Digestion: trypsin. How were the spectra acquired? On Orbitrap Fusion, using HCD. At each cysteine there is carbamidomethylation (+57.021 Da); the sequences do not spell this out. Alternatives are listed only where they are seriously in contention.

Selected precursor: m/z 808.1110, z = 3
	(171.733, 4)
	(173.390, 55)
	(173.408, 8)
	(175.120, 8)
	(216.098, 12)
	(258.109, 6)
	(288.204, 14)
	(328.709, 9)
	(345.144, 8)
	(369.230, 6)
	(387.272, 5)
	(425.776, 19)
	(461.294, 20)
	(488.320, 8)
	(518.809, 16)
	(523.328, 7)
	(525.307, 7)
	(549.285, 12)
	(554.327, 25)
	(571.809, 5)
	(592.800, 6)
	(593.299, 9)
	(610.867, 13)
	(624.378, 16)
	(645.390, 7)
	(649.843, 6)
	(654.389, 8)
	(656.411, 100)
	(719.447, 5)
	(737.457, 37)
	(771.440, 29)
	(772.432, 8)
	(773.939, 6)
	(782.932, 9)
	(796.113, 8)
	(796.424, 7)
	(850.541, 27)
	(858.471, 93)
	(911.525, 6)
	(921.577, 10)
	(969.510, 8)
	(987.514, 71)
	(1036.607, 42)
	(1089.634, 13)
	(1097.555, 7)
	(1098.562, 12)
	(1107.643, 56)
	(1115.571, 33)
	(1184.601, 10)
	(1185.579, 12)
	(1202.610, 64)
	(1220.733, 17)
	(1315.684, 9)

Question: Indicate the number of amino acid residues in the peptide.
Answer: A total of 24 residues.

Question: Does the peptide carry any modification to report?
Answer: None to report.

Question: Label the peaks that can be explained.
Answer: 175.120 -> y1, 288.204 -> y2, 387.272 -> y3, 488.320 -> y4, 656.411 -> y6, 328.709 -> y6++, 771.440 -> y7, 858.471 -> y8, 987.514 -> y9, 1115.571 -> y10, 1202.610 -> y11, 1315.684 -> y12, 525.307 -> b6, 624.378 -> b7, 737.457 -> b8, 850.541 -> b9, 921.577 -> b10, 1036.607 -> b11, 1107.643 -> b12, 1220.733 -> b13, 969.510 -> y9-H2O, 1097.555 -> y10-H2O, 549.285 -> y10-H2O++, 1184.601 -> y11-H2O, 1185.579 -> y11-NH3, 592.800 -> y11-H2O++, 593.299 -> y11-NH3++, 719.447 -> b8-H2O, 1089.634 -> b12-H2O, 216.098 -> int(SQ), 258.109 -> int(QE), 345.144 -> int(SQE), 523.328 -> int(PVGGIV)

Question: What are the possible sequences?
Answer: TPVGGIVLLADALSQESDPATVLR (confidence 0.85); else PTVGGIVLLADALSQESDPATVLR (confidence 0.15)

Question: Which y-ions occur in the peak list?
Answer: y1, y2, y3, y4, y6, y7, y8, y9, y10, y11 and y12.